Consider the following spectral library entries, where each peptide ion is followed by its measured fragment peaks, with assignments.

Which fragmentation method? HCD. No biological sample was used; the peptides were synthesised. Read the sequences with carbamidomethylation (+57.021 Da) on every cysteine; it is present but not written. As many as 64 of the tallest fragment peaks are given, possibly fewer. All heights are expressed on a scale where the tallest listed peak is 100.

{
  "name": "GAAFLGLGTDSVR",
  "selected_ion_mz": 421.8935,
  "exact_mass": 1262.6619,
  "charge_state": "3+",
  "mass_to_charge": [101.071, 110.071, 115.086, 120.081, 127.086, 129.066, 143.118, 147.413, 147.424, 155.081, 171.112, 175.119, 191.108, 191.118, 200.102, 219.112, 229.154, 233.164, 261.159, 280.145, 287.175, 302.149, 308.371, 308.655, 318.179, 319.177, 332.196, 347.171, 349.525, 361.219, 365.197, 373.204, 384.703, 389.218, 393.708, 403.267, 409.887, 439.844, 441.243, 450.249, 474.306, 476.245, 489.279, 497.595, 499.266, 502.302, 514.780, 523.782, 546.734, 550.297, 550.796, 577.291, 595.195, 616.303, 634.315, 729.389, 747.405, 751.202, 768.393, 786.408, 804.424, 899.493, 959.054, 1274.370],
  "ab": [29, 2, 2, 29, 4, 35, 10, 2, 3, 12, 7, 3, 2, 32, 14, 31, 2, 27, 12, 4, 3, 2, 2, 15, 8, 4, 4, 3, 3, 10, 20, 2, 6, 6, 20, 2, 4, 5, 6, 35, 4, 5, 3, 2, 3, 2, 3, 7, 2, 3, 4, 2, 2, 65, 8, 17, 2, 2, 2, 100, 6, 20, 2, 2],
  "annotation": ["a2", "", "", "immonium F", "", "b2", "int(LG-28)", "", "", "", "int(LG)", "y1", "", "int(AF-28)", "b3", "int(AF)", "", "int(FL-28)", "int(FL)", "y5-18(2+)", "", "", "", "y6-18(2+)", "int(FLG)", "a4", "int(AFL)", "b4", "", "y3", "y7-18(2+)", "", "", "int(AFLG)", "y8-18(2+)", "", "", "", "", "y9-18(2+)", "", "y4", "", "", "b6-18", "", "", "y10-18(2+)", "", "", "", "y5", "", "y6-18", "y6", "y7-18", "y7", "", "", "y8-18", "y8", "y9-18", "", ""]
}
Certainty: 99%

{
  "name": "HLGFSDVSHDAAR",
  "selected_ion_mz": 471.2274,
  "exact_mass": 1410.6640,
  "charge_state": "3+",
  "mass_to_charge": [110.071, 120.080, 138.066, 173.128, 175.119, 177.102, 185.165, 223.155, 246.156, 251.149, 285.142, 317.191, 318.188, 328.657, 334.023, 378.193, 400.163, 409.209, 422.198, 432.219, 435.706, 455.241, 459.220, 459.545, 462.751, 465.224, 466.219, 476.737, 479.221, 481.727, 485.743, 490.734, 521.236, 548.245, 552.759, 557.787, 569.278, 571.263, 572.259, 575.784, 581.266, 583.762, 584.792, 597.792, 605.780, 606.783, 607.275, 619.278, 619.790, 627.803, 628.802, 632.336, 637.807, 639.293, 656.309, 657.299, 672.615, 728.369, 756.369, 825.390, 843.398, 870.395, 957.439, 1058.798],
  "ab": [24, 2, 2, 2, 3, 3, 2, 22, 3, 41, 20, 8, 2, 16, 2, 27, 2, 2, 2, 19, 4, 3, 3, 3, 3, 27, 3, 4, 9, 4, 2, 3, 4, 6, 5, 2, 14, 2, 3, 2, 100, 2, 4, 2, 2, 2, 2, 2, 2, 2, 2, 3, 38, 2, 20, 31, 2, 2, 11, 2, 6, 2, 3, 2],
  "annotation": ["immonium H", "immonium F", "", "", "y1", "", "", "a2", "y2", "b2", "y5(2+)", "y3", "", "y6(2+)", "", "y7(2+)", "", "", "b8(2+)", "y4", "y8(2+)", "b4", "", "", "", "precursor-18(3+)", "", "", "y9(2+)", "b9-18(2+)", "", "b9(2+)", "", "b10(2+)", "y10(2+)", "", "y5", "", "y11-18(2+)", "", "y11(2+)", "b11(2+)", "", "", "", "", "", "b12(2+)", "", "", "y12-18(2+)", "", "y12(2+)", "b6-18", "y6", "b6", "", "a7", "b7", "b8-18", "b8", "y8", "y9", ""]
}
Certainty: 99%